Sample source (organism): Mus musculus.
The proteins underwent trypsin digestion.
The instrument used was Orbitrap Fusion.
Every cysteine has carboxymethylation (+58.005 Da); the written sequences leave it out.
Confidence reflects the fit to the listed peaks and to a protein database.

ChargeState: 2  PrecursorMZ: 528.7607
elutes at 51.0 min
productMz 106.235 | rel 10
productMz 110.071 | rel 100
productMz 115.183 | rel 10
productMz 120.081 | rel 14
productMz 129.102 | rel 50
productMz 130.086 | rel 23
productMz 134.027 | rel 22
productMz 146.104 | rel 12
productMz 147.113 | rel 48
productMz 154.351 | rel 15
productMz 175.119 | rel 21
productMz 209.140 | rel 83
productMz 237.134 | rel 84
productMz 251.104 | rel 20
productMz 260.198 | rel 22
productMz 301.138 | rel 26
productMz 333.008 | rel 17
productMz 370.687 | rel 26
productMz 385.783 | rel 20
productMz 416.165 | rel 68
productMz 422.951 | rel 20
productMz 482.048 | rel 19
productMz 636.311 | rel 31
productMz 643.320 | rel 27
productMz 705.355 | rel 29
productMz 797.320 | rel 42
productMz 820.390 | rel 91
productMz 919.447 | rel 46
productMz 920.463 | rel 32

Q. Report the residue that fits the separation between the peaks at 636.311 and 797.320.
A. They sit 161.009 apart, and that matches cysteine (C) with carboxymethylation (residue mass 161.015).

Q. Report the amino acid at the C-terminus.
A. K, lysine.

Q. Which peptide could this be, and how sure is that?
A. {"HVDGNLCIK": 0.99}

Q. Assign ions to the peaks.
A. 147.113 [y1] | 260.198 [y2] | 705.355 [y6] | 820.390 [y7] | 919.447 [y8] | 237.134 [b2] | 636.311 [b6] | 797.320 [b7] | 129.102 [y1-H2O] | 130.086 [y1-NH3] | 209.140 [a2] | 110.071 [immonium H]